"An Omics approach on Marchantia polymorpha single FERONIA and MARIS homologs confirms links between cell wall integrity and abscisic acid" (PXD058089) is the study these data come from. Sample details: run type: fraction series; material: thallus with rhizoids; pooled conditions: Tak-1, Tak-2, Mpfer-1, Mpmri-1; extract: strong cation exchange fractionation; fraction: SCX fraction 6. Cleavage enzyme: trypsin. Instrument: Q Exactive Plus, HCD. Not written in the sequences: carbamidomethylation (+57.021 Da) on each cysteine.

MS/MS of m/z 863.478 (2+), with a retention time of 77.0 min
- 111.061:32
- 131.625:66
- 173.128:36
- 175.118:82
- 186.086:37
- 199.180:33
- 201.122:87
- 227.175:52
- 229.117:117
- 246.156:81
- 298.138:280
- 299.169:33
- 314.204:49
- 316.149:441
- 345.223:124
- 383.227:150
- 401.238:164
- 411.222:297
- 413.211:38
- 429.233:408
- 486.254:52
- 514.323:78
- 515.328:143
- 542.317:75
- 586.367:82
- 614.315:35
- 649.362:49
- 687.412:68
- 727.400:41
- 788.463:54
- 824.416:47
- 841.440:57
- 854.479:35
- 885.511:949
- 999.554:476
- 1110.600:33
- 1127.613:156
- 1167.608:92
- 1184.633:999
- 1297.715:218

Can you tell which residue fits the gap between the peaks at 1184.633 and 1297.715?
The two peaks differ by 113.082; this matches leucine or isoleucine (L/I), residue mass 113.084.

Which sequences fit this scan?
IDSLIGQNPTTAGIVAR (99%)

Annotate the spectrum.
175.12: y1
186.09: int(GQ)
199.18: int(LI-CO)
201.12: a2
227.18: int(LI)
229.12: b2
246.16: y2
298.14: b3-H2O
299.17: int(IGQ)
314.20: int(SLI)
316.15: b3
345.22: y3
401.24: a4
411.22: b4-H2O
413.21: int(IGQN)
429.23: b4
514.32: a5
515.33: y5
542.32: b5
586.37: y6
649.36: y13(2+)
687.41: y7
727.40: b7
788.46: y8
824.42: b8-NH3
841.44: b8
885.51: y9
999.55: y10
1127.61: y11
1167.61: y12-NH3
1184.63: y12
1297.72: y13